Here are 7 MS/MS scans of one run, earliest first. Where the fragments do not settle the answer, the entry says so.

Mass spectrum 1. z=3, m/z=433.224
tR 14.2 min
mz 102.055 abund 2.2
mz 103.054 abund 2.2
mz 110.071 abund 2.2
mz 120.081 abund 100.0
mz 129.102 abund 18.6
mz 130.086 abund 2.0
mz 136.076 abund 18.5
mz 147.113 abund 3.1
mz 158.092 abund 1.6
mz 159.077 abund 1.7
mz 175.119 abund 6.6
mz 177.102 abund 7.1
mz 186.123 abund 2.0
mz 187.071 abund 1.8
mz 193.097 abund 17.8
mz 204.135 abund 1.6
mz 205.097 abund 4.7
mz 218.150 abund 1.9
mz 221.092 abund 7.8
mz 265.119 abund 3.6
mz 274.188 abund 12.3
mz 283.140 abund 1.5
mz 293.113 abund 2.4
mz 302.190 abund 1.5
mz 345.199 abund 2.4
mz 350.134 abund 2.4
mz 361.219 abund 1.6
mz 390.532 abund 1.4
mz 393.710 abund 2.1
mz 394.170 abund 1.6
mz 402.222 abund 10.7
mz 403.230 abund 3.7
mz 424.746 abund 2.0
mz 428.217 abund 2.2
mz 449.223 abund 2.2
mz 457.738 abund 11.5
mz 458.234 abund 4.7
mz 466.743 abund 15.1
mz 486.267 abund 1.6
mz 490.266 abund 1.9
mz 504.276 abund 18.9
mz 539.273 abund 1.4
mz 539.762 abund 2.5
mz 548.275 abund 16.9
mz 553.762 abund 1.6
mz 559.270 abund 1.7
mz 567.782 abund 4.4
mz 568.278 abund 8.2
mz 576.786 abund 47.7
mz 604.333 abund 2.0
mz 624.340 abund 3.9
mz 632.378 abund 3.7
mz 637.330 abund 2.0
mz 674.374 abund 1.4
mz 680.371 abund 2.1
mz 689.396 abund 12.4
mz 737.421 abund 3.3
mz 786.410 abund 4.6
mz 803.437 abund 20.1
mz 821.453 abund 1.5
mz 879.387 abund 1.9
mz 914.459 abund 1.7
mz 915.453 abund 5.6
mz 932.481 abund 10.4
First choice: unassigned
Seems to contain ions of: FGYENGKTEVR/3 at m/z 433.88, with y1 at 175.12, b2 at 205.10, y2 at 274.19, y3 at 403.23, y4 at 504.28, y6 at 689.40, y7 at 803.44, y8 at 932.48

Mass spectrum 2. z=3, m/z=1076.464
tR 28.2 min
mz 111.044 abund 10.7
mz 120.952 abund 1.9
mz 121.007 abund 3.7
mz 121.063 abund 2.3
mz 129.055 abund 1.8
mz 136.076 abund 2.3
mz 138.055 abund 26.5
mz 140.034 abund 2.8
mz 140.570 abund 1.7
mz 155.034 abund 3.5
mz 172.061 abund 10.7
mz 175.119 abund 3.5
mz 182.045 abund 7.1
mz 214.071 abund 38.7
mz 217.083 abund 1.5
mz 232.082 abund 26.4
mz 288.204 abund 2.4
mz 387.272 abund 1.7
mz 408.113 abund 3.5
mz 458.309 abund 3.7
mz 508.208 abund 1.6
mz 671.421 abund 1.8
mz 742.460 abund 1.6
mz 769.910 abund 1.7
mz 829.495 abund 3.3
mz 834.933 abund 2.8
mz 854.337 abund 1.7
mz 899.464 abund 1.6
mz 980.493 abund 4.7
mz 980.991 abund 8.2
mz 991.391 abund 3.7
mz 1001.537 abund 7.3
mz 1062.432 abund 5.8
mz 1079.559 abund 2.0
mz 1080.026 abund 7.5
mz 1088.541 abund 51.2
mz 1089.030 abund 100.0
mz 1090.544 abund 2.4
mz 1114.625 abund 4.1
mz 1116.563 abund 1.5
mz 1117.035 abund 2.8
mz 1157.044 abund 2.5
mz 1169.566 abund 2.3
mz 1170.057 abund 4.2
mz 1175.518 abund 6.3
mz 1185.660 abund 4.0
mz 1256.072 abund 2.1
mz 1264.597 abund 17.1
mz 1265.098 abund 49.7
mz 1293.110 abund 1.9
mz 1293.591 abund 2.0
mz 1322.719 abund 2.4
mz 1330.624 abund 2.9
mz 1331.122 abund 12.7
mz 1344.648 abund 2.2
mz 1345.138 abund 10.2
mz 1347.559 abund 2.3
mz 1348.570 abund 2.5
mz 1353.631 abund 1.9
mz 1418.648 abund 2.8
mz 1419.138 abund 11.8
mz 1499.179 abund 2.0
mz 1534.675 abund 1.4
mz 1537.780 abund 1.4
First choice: none found

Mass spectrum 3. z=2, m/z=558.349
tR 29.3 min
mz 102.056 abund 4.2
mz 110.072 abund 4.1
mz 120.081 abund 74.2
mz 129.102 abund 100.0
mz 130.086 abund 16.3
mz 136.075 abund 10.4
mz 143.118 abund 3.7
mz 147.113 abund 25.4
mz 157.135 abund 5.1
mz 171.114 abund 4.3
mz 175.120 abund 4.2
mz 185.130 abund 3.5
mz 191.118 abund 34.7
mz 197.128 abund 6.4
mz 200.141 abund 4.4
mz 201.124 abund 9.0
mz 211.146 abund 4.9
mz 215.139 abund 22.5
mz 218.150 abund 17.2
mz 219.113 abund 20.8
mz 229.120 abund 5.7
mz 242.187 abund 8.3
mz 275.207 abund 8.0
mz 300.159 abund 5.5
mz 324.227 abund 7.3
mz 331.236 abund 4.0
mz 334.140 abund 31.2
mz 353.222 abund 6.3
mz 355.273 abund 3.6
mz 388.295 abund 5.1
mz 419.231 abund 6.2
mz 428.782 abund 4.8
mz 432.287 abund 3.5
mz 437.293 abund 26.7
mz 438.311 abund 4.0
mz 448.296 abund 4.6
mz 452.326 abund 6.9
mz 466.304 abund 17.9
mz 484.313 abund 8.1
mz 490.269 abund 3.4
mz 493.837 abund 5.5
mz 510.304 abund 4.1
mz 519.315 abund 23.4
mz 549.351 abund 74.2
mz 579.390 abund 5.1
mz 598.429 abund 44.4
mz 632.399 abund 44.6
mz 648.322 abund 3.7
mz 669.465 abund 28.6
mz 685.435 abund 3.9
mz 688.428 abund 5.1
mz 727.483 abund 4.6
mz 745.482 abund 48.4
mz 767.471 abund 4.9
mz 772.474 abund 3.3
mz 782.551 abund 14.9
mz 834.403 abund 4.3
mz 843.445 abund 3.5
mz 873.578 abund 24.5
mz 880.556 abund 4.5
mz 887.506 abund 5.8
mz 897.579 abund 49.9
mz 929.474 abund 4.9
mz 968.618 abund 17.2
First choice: unassigned

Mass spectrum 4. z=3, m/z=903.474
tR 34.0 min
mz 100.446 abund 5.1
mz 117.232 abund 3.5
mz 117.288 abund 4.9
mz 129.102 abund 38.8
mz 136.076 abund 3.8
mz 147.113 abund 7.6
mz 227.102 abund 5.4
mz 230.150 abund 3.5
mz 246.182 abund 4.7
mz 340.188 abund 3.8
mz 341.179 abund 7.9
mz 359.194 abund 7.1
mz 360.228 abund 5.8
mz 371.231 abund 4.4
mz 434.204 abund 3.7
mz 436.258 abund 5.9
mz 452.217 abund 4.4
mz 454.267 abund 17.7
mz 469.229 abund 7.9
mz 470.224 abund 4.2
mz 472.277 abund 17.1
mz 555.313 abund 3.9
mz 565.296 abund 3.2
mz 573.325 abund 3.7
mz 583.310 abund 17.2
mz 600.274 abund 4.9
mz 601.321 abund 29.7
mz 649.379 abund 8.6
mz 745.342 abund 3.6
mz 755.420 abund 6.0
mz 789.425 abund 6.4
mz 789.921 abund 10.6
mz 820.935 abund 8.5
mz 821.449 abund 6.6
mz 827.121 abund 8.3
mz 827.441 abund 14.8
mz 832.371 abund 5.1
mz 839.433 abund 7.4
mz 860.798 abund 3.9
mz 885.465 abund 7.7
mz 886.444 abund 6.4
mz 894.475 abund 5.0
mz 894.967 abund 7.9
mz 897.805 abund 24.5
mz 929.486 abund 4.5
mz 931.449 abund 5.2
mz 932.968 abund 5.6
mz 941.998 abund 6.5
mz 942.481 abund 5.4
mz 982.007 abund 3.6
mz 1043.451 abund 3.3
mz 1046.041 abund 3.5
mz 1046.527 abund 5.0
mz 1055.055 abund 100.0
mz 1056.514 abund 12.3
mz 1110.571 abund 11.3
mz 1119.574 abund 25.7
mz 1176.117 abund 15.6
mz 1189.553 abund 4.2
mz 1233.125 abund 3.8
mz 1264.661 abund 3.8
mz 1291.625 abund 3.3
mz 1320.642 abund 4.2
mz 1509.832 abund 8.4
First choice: no reliable match

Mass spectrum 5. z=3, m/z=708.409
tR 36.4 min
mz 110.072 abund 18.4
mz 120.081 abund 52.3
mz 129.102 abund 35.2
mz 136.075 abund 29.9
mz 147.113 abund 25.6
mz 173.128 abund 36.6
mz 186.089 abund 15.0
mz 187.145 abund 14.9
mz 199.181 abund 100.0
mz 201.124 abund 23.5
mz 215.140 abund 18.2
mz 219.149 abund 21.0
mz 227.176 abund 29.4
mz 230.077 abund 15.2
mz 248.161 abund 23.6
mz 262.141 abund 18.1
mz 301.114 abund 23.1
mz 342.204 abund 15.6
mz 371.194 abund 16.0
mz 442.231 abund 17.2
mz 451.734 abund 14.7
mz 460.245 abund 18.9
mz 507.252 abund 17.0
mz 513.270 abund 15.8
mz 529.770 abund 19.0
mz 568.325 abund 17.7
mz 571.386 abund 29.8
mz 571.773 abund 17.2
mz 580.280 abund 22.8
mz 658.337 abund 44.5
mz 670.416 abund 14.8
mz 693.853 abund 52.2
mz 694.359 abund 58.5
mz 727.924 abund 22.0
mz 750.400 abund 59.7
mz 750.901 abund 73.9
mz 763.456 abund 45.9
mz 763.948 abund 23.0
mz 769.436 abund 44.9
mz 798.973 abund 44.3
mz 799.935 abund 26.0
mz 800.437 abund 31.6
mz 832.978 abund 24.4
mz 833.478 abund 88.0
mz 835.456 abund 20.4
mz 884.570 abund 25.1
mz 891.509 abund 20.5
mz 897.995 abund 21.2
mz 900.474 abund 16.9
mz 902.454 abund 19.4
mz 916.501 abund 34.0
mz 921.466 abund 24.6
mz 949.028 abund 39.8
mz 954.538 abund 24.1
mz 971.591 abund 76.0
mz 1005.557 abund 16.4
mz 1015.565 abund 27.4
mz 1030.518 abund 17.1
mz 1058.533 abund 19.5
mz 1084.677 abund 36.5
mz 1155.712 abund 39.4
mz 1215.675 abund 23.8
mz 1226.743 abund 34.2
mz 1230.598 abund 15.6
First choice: unassigned
Seems to contain ions of: GFLHLYNGQEAVLAGSLHAMDLTKDK/4 at m/z 707.87, with y1 at 147.11, y2 at 262.14, b5 at 568.33, b8 at 902.45, y8 at 921.47, b9 at 1030.52, y9 at 1058.53, b11 at 1230.60

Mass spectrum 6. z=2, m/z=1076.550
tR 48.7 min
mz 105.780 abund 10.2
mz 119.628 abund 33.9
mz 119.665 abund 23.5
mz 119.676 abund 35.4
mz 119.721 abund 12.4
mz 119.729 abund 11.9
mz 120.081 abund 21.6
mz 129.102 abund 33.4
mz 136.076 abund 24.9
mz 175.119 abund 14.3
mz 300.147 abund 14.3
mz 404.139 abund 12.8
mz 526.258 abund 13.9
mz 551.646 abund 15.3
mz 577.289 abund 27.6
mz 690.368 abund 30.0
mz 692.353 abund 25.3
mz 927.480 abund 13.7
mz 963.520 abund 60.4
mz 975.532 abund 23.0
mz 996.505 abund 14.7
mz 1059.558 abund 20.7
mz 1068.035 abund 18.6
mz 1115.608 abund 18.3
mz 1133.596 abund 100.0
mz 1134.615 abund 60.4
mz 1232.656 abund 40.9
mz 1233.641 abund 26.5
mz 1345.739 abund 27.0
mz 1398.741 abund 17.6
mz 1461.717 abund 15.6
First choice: ELFSENSLVGTWVISDVTR (90%)
Intensity explained: 40% | Protein match: Lipocalin-like domain-containing protein (Celly_1843, F0RC32) | Taxon: Cellulophaga lytica
What each peak is: y1 at 175.12, y5 at 577.29, y6 at 690.37, y8 at 975.53, y10 at 1133.60, y11 at 1232.66, y12 at 1345.74, y9-NH3 at 1059.56, parent-NH3++ at 1068.04, immonium F at 120.08

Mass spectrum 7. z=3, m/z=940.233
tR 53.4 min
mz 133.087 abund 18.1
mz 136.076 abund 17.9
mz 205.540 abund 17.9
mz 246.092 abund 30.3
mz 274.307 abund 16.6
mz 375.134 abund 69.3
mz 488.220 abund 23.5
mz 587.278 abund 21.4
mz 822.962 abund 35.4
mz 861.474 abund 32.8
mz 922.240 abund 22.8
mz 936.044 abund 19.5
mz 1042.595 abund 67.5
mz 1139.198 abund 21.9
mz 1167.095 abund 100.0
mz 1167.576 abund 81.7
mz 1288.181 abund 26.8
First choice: unknown

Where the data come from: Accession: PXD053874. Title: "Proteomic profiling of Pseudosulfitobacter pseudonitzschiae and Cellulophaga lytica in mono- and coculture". Species listed for the study: Cellulophaga lytica and Pseudosulfitobacter pseudonitzschiae. Cells harvested from RMAR agar plates, lysed in SDS/DTT buffer by sonication, digested using protein aggregation capture on microparticles; nano-LC (nLC1000) Orbitrap Exploris 480 data-dependent MS/MS, label-free quantification with MaxQuant. The sample: material: cells from agar colonies; medium: RMAR agar (1.2% agar). Protein digestion was performed with trypsin. Tandem mass spectra were obtained on Orbitrap Exploris 480 by means of HCD fragmentation.